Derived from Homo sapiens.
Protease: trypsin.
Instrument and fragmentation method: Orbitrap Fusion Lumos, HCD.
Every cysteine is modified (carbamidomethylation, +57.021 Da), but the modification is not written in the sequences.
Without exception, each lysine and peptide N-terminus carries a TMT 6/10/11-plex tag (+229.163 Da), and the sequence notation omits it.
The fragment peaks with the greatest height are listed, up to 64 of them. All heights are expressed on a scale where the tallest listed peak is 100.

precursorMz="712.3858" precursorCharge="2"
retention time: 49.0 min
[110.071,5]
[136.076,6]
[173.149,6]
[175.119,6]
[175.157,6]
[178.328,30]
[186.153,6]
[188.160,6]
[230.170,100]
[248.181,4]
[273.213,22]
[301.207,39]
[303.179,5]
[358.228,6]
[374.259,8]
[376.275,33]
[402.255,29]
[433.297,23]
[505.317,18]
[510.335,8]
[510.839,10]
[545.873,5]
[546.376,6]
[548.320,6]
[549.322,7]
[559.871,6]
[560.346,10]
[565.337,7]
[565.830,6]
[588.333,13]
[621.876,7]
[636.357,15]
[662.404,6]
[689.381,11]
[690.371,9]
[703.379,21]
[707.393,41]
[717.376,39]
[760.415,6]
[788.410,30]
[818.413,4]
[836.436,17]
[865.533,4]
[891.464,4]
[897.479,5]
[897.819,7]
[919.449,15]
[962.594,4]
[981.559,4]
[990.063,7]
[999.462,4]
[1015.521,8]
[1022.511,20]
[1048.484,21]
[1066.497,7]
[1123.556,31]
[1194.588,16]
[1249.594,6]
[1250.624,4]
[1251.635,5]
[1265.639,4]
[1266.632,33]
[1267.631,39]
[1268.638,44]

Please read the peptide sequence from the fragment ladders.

The precursor has m/z 712.3858 and charge 2+, which gives a neutral mass of 1422.757 Da.

Series: y; read from: C-terminus; start: water plus a proton (19.018):
y1 376.275: +357.257 = K(+229.16)
y2 505.317: +129.042 = E
y3 636.357: +131.040 = M
y4 707.393: +71.036 = A
y5 836.436: +129.043 = E
y6 1022.511: +186.075 = W
y7 1123.556: +101.045 = T
Final y -> MH+: 300.21 = A with the terminal +229.16

b-ion ladder, read starting at the N-terminus, from a single proton (1.007):
b1 301.207: +300.200 = A with the terminal +229.16
b2 402.255: +101.048 = T
b3 588.333: +186.078 = W
b4 717.376: +129.043 = E
b5 788.410: +71.034 = A
b6 919.449: +131.039 = M
b7 1048.484: +129.035 = E
Subtract the last b ion from the whole peptide (MH+, less water): 357.27 = K(+229.16)

For the matched peptide, ATWEAMEK, the calculated mass is 1422.758 Da.

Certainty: confident, 99%
Peak labels: 230.170 [whole tag], 707.393 [y4], 301.207 [b1], 717.376 [b4], 376.275 [y1], 1123.556 [y7], 788.410 [b5], 402.255 [b2], 273.213 [a1], 1048.484 [b7], 703.379 [precursor-H2O++], 1022.511 [y6], 505.317 [y2], 836.436 [y5], 919.449 [b6], 636.357 [y3], 588.333 [b3], 689.381 [y4-H2O], 690.371 [y4-NH3], 374.259 [a2], 760.415 [a5]